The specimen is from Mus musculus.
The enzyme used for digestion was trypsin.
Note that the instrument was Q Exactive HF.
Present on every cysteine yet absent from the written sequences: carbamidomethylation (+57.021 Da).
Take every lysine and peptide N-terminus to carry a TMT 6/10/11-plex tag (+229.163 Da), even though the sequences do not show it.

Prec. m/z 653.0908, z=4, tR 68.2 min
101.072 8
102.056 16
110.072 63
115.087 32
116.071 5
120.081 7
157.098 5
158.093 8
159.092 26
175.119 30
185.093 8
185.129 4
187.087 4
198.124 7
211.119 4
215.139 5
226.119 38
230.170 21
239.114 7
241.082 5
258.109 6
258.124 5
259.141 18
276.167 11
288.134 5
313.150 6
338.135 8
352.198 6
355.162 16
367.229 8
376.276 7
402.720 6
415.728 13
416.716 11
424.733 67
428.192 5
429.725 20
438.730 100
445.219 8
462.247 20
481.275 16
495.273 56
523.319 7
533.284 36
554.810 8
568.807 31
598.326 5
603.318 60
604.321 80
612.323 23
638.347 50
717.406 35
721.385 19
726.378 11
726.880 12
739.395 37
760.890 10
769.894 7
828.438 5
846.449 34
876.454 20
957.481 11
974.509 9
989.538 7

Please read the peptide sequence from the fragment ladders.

Precursor m/z = 653.0908, charge = 4+, neutral mass = 2608.334 Da.

y series from the C-terminal end, starting value H2O + H+ (19.018):
y1 175.119: +156.101 = R
y2 276.167: +101.048 = T
y3 462.247: +186.080 = W
y4 533.284: +71.037 = A
y5 604.321: +71.037 = A
y6 717.406: +113.085 = L/I
y7 846.449: +129.043 = E
y8 974.509: +128.060 = Q
What remains between the final y ion and the whole peptide (MH+)? 1634.83 = a gap, not read here

Here is the b series, read from the N-terminus and starting from a proton (1.007):
b1 367.229: +366.222 = H with the terminal +229.16
b ion 523.319: +156.090 = a gap that may be R, or G + V (this step gives no order)
b ion 638.347: +115.028 = D
b ion 739.395: +101.048 = T
b ion 876.454: +137.059 = H
b ion 989.538: +113.084 = L/I

Given the precursor mass, the b ion at 989.538 and the y ion at 974.509 break bonds that are 646.30 apart: a gap, not read here

Combined: H{156.090}DTHL{646.30}QELAAWTR. These steps give only the mass of each gap. L stands for leucine or isoleucine, which have the same mass.

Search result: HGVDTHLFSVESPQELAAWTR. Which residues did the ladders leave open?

156.090 = GV (calculated 156.090)
646.30 = FSVESP (calculated 646.296)
Whole peptide: calculated 2608.324 Da, measured 2608.334.

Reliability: very strong
Peak assignments:
m/z 438.730: b6++
m/z 604.321: y5
m/z 110.072: imm. H
m/z 603.318: b9-H2O++
m/z 495.273: b7++
m/z 638.347: b4
m/z 226.119: int. PQ
m/z 739.395: b5
m/z 533.284: y4
m/z 717.406: y6
m/z 846.449: y7
m/z 568.807: b8++
m/z 175.119: y1
m/z 159.092: imm. W
m/z 612.323: b9++
m/z 230.170: cleaved tag
m/z 876.454: b6
m/z 429.725: b6-H2O++
m/z 462.247: y3
m/z 721.385: b5-H2O
m/z 259.141: y2-NH3
m/z 355.162: int. PQE
m/z 102.056: imm. E
m/z 726.880: b11++ M+1
m/z 726.378: b11++
m/z 276.167: y2
m/z 957.481: y8-NH3
m/z 760.890: b12-H2O++
m/z 974.509: y8
m/z 158.093: y1-NH3
m/z 185.093: int. SP
m/z 445.219: y3-NH3
m/z 101.072: imm. Q
m/z 367.229: b1
m/z 769.894: b12++
m/z 120.081: imm. F
m/z 989.538: b7
m/z 198.124: int. PQ-CO
m/z 239.114: int. TH
m/z 523.319: b3
m/z 352.198: int. THL
m/z 258.109: int. QE
m/z 313.150: int. SPQ
m/z 258.124: int. AW
m/z 828.438: y7-H2O
m/z 157.098: int. GV
m/z 288.134: int. WT
m/z 185.129: int. LA
m/z 211.119: int. TH-CO